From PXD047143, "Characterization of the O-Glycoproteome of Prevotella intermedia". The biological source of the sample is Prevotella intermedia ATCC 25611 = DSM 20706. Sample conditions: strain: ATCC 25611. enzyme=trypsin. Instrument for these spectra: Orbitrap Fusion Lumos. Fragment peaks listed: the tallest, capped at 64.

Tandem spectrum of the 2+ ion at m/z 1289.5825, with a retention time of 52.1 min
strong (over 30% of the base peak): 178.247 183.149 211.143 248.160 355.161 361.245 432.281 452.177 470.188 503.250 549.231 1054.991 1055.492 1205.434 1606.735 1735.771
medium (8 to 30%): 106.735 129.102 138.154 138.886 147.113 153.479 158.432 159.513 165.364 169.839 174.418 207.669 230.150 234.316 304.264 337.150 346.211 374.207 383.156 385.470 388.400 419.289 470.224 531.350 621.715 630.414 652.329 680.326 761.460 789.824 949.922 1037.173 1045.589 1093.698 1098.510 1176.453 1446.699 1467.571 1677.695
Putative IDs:
1. [Glu->pyro-Glu]-EGDVSPLYEC[Carbamidomethyl]GDNDHFMVVALTK - 75%
Measured neutral mass: 2577.150 Da
Fragment matches:
147.11	y1
248.16	y2
361.25	y3
432.28	y4
531.35	y5
630.41	y6
761.46	y7
1045.59	y9
1446.70	y13
1606.74	y14
1735.77	y15
949.92	y16²⁺
1054.99	y18²⁺
1098.51	y19²⁺
383.16	b4
470.19	b5
680.33	b7
129.10	y1-H2O
230.15	y2-H2O
452.18	b5-H2O
549.23	b6-H2O
355.16	a4
652.33	a7
183.15	int PL-CO
211.14	int PL
374.21	int PLY
503.25	int PLYE
1055.49	y18²⁺ M+1